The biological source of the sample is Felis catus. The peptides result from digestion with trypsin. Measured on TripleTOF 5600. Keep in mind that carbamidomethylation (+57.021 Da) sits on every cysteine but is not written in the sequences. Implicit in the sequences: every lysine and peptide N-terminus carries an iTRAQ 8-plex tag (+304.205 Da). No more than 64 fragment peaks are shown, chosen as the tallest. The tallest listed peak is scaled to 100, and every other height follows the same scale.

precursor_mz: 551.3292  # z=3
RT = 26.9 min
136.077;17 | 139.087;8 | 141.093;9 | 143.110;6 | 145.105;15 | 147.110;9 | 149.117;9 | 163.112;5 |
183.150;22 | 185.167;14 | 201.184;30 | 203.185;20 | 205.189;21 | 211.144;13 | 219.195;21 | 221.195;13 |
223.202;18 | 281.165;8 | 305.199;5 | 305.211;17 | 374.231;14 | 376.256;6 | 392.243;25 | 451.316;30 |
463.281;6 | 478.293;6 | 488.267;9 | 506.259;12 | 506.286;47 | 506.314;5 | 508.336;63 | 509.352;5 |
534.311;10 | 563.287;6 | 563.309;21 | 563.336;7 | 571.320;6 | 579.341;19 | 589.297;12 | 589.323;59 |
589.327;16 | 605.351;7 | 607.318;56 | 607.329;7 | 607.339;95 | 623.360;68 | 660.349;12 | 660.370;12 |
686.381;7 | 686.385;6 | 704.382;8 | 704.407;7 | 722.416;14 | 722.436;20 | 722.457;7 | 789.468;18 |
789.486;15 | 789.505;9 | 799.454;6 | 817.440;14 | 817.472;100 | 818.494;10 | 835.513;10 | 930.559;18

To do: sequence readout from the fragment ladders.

Neutral mass 1650.966 Da (precursor m/z 551.3292, 3+).

y series, read from the C-terminus, starting from water plus a proton (19.018):
y1 451.316: +432.298 = K(+304.21)
y2 508.336: +57.020 = G
y3 623.360: +115.024 = D
y4 722.436: +99.076 = V
y5 835.513: +113.077 = L/I
Difference between MH+ and the last y ion: 816.46 = a gap, not read here

The b ladder begins at 1.007 (a proton) and is read from the N-terminus:
b1 392.243: +391.236 = S with the terminal +304.21
b2 506.286: +114.043 = N
b3 607.339: +101.053 = T
b4 704.382: +97.043 = P
b5 817.472: +113.090 = L/I
b6 930.559: +113.087 = L/I

Calculated mass 1650.977 Da; matched peptide SNTPILVDGK. Note that the steps do not separate L from I.

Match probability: 0.99
Fragment annotation: 451.316 is y1; 508.336 is y2; 623.360 is y3; 722.436 is y4; 835.513 is y5; 392.243 is b1; 506.286 is b2; 607.339 is b3; 704.382 is b4; 817.472 is b5; 930.559 is b6; 605.351 is y3-18; 818.494 is y5-17; 589.323 is b3-18; 686.381 is b4-18; 799.454 is b5-18; 478.293 is a2; 579.341 is a3; 183.150 is internal PI-28; 211.144 is internal PI; 305.211 is tag ion